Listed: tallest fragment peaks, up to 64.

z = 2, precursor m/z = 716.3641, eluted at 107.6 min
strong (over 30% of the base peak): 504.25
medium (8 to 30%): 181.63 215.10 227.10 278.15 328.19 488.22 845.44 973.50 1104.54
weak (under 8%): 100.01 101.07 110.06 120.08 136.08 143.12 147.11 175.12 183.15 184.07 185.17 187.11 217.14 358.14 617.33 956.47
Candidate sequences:
1. VDLMQDLIPEMK	99%
Mods: none
Calculated monoisotopic mass: 1430.7149 Da
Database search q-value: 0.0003
Precursor neutral mass: 1430.714 Da
Cleavage: one end was not made by the enzyme
What each peak is:
- y1+, 147.11
- y2+, 278.15
- y4+, 504.25
- y5+, 617.33
- y7+, 845.44
- y8+, 973.50
- y9+, 1104.54
- b2+, 215.10
- b3+, 328.19
- y8-NH3+, 956.47
- a2+, 187.11
- internal PE, 227.10
- internal PEM, 358.14
- internal DLMQ, 488.22
- imm. Q, 101.07

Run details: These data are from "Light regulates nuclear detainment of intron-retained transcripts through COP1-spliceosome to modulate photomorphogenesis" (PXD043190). The biological material was derived from Arabidopsis thaliana. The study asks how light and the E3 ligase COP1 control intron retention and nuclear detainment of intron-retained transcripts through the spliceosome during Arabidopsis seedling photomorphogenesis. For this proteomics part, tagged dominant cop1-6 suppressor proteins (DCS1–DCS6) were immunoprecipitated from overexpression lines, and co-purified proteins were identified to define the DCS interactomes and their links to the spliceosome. The sample: genotype: DCS2 overexpression (YFP tag); treatment: immunoprecipitation bait DCS2 (YFP tag). Proteins were subjected to digestion with trypsin. Fragmentation: HCD; instrument: Orbitrap Fusion.